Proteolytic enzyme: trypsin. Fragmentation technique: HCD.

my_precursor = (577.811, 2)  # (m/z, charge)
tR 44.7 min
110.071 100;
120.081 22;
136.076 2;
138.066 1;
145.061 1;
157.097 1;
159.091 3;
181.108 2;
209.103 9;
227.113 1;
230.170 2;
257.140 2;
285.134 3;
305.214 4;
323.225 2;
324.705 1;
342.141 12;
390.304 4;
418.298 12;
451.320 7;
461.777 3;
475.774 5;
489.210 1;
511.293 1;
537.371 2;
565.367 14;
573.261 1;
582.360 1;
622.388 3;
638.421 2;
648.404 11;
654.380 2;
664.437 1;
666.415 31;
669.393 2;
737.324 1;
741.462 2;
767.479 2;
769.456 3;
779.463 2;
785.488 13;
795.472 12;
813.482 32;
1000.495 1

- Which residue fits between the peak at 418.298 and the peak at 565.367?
  The two peaks differ by 147.069; this matches phenylalanine (F), residue mass 147.068.

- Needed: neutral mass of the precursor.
  With 1.00728 as the proton mass, (m/z − 1.00728) × 2 = 1153.607 Da.

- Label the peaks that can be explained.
  342.141 y3 +HAD, 489.210 y4 +F, 737.324 y6 +FT, 418.298 b1 +[TMTpro]-L, 565.367 b2 +F, 666.415 b3 +T, 813.482 b4 +F, 475.774 b5++ +H, 511.293 b6++ +A, 648.404 b3-H2O, 795.472 b4-H2O, 390.304 a1, 537.371 a2, 638.421 a3, 785.488 a4, 181.108 HA-CO internal, 209.103 HA internal, 257.140 FH-CO internal, 285.134 FH internal, 110.071 imm. H, 120.081 imm. F, 305.214 whole tag

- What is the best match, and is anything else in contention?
  #1 [TMTpro]-LFTFHAD (confident, 98%)

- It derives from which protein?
  Albumin (ALB, P02769, Bos taurus), residues 529 to 535.

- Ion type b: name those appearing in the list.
  b1, b2, b3, b4, b5 and b6.

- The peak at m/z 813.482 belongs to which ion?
  m/z 813.482 corresponds to b4, i.e. the first 4 residues (LFTF), charge 1+.

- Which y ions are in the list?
  y3, y4 and y6.